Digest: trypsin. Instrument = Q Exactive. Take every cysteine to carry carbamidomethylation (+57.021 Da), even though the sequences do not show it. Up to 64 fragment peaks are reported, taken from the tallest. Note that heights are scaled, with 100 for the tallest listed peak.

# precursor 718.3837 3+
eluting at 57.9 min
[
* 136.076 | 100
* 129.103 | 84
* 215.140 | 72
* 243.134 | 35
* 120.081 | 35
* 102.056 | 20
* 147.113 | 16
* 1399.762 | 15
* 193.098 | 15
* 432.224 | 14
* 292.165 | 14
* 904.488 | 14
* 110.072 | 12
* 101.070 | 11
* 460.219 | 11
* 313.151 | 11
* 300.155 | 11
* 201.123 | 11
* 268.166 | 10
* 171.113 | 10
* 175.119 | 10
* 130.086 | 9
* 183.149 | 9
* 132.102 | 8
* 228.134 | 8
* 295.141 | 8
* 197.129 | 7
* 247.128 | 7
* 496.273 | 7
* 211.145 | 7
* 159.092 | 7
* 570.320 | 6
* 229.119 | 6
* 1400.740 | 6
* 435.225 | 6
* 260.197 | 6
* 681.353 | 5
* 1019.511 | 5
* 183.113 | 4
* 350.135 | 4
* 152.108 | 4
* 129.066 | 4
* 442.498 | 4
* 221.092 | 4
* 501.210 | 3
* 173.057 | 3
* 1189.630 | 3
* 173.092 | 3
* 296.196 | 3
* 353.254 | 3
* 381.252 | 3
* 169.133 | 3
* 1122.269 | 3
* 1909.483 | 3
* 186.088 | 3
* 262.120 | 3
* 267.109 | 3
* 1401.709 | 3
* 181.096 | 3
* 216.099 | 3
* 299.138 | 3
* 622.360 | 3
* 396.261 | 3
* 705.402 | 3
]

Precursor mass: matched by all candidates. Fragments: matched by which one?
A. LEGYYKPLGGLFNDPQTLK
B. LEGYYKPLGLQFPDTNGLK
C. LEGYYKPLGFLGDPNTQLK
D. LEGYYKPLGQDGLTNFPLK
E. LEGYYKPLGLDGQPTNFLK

E: LEGYYKPLGLDGQPTNFLK. The counts of b and y ions that match are 6 for A, 7 for B, 6 for C, 6 for D and 9 for E.

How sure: 99%
Fragment assignments: 136.076 = imm Y; 129.103 = y1-H2O+; 215.140 = a2+; 243.134 = b2+; 120.081 = imm F; 102.056 = imm E; 147.113 = y1+; 1399.762 = y13+; 193.098 = internal-GY-CO; 292.165 = internal-YK; 904.488 = y8+; 101.070 = imm Q; 460.219 = internal-PTNF; 313.151 = internal-PTN; 300.155 = b3+; 201.123 = internal-LD-CO; 268.166 = internal-PLG; 171.113 = internal-LG; 130.086 = y1-NH3+; 183.149 = internal-PL-CO; 295.141 = internal-PTN-H2O; 496.273 = internal-PLGLD; 211.145 = internal-PL; 229.119 = internal-LD; 260.197 = y2+; 1019.511 = y9+; 350.135 = internal-EGY; 221.092 = internal-GY; 173.057 = internal-DG; 1189.630 = y11+; 381.252 = internal-PLGL; 186.088 = internal-GQ; 262.120 = internal-NF; 216.099 = internal-TN; 622.360 = y5+; 396.261 = internal-KPLG